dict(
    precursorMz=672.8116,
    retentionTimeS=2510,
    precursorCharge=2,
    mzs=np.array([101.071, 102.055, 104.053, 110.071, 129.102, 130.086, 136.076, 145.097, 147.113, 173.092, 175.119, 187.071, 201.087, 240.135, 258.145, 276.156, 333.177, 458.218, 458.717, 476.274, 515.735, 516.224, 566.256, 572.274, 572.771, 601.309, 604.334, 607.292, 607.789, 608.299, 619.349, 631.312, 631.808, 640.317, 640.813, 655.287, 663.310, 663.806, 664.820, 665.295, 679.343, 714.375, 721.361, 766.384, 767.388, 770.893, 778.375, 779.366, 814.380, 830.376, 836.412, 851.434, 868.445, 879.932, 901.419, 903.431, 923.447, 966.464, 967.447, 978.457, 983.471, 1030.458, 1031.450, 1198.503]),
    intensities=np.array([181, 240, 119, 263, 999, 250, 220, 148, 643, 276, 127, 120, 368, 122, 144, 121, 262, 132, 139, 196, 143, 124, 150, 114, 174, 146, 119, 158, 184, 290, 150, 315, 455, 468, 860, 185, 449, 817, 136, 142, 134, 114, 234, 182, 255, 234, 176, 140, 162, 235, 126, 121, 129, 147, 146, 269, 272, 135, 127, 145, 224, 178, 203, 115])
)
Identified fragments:
m/z 102.055: a1
m/z 104.053: M immonium
m/z 110.071: H immonium
m/z 129.102: y1-H2O
m/z 130.086: y1-NH3
m/z 147.113: y1
m/z 173.092: a2
m/z 201.087: b2
m/z 258.145: y2-H2O
m/z 276.156: y2
m/z 333.177: y3
m/z 458.218: y8²⁺
m/z 458.717: y8²⁺ 13C
m/z 515.735: y9²⁺
m/z 566.256: b5
m/z 572.274: y10²⁺
m/z 572.771: y10²⁺ 13C
m/z 607.789: y11²⁺
m/z 640.317: parent-CH4SO²⁺
m/z 640.813: parent-CH4SO²⁺ 13C
m/z 663.310: parent-H2O²⁺
m/z 663.806: parent-NH3²⁺
m/z 665.295: y6
m/z 679.343: b6
m/z 714.375: y7-CH4SO
m/z 778.375: y7
m/z 851.434: y8-CH4SO
m/z 966.464: y9-CH4SO
m/z 1030.458: y9
Putative peptide: EAIDHLM[+15.9949]ANGEK at M+1 (good, 90%); alternatively VDFDTISYAGEK (speculative, 5%)
Monoisotopic mass: 1342.6187 Da | Matched intensity: 56% | Order not fixed by the main ion series: M7-N9

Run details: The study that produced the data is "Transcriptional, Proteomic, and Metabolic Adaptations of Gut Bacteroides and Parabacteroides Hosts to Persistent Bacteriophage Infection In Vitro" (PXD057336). Proteolysis: trypsin. Fragmentation was carried out by HCD, with Orbitrap Exploris 480 as the instrument.